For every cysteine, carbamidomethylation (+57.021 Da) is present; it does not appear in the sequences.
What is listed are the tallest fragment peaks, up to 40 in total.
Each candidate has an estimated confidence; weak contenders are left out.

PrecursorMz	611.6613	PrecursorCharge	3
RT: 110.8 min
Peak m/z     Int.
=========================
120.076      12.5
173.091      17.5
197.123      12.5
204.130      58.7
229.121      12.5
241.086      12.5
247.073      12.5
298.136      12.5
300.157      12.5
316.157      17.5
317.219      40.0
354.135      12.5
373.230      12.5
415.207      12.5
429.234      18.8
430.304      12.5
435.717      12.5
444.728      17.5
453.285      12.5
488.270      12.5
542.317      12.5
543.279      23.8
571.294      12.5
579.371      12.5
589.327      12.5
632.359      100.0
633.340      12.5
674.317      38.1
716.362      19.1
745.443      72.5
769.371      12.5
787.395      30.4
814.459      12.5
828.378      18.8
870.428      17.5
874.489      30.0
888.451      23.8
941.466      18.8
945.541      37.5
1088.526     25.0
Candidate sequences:
1) GELKDMLTAELSDILGK	very strong, 99%
Calculated monoisotopic mass: 1831.9601 Da; Precursor error: +1.1 ppm; Cleavages seen: 11 of 16; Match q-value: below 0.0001; Measured neutral mass: 1831.962 Da
Identified fragments: y(6) = 632.359, y(7) = 745.443, y(2) = 204.130, y(3) = 317.219, b(6) = 674.317, y(9) = 945.541, b(7) = 787.395, y(8) = 874.489, b(10) = 1088.526, b(8) = 888.451, b(5) = 543.279, y(8)-NH3²⁺ = 429.234, b(9)-H2O = 941.466, int TA = 173.091, b(8)²⁺ = 444.728, b(8)-H2O = 870.428, int DI = 229.121, int DM = 247.073, b(3) = 300.157, y(7)²⁺ = 373.230, y(4) = 430.304, b(8)-H2O²⁺ = 435.717

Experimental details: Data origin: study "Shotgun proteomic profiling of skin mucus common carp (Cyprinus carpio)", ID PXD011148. Taxonomy: Cyprinus carpio. Sample conditions: material: skin mucus; treatment: non-exposed control; group: non-exposed control. Digested with trypsin. Which instrument? TripleTOF 5600.